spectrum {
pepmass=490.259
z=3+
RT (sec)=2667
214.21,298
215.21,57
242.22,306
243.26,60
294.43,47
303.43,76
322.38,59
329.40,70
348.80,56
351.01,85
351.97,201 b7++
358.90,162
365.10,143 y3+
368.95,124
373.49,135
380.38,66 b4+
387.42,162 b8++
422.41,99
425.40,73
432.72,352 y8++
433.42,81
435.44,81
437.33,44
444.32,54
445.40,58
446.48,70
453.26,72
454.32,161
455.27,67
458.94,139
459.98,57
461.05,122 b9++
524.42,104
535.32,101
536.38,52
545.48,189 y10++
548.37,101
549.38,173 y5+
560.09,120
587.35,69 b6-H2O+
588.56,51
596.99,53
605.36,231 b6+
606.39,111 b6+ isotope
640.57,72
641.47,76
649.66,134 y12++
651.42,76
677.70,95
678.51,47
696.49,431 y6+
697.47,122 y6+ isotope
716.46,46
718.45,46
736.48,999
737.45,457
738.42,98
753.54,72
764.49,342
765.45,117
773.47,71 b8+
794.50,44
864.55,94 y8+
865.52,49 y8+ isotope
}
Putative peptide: [+57.0215]-GGAHPQPAFAIAFK (65%) or GGAH[+57.0215]PQPAFAIAFK (20%)

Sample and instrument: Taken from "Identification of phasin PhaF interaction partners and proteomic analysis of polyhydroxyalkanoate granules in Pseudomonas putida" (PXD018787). The sample material stems from Pseudomonas putida KT2440. The proteins were cleaved with trypsin. The measurements used LTQ Orbitrap Velos as the mass spectrometer and CID for fragmentation. Expect fragment mass errors of up to 0.5 m/z.